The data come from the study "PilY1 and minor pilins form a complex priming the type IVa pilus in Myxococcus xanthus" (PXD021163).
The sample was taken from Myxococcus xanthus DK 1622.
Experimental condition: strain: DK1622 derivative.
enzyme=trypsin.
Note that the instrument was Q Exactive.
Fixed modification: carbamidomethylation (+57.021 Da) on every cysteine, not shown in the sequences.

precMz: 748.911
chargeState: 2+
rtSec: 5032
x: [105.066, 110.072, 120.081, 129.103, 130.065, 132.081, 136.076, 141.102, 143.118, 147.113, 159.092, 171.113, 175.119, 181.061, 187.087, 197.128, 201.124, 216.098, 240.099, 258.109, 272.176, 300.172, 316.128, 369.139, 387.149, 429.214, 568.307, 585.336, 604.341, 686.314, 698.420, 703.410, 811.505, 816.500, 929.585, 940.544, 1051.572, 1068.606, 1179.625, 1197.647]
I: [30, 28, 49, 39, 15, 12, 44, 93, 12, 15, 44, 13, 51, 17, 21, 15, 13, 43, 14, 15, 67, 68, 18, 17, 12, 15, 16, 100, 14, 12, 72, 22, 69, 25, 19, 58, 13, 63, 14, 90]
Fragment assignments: [(585.336, "y5"), (1197.647, "y10"), (698.420, "y6"), (811.505, "y7"), (300.172, "b2"), (272.176, "a2"), (1068.606, "y9"), (940.544, "y8"), (175.119, "y1"), (159.092, "Imm-W"), (316.128, "int WE"), (369.139, "int EQE-H2O"), (568.307, "y5-NH3"), (258.109, "int EQ"), (429.214, "b3"), (240.099, "int EQ-H2O"), (1051.572, "y9-NH3"), (686.314, "b5"), (387.149, "int EQE")]
Top hit: IWEQEILPALER
P(correct): 99%
PTMs: none | Molecular formula: C69H109N17O20 | Theoretical neutral mass: 1495.8035 Da | Bond coverage: 7 of 11 | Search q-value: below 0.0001 | Species: Myxococcus xanthus | Neutral mass: 1495.807 Da | Residues whose order the peaks leave open: I1-W2, P8-E11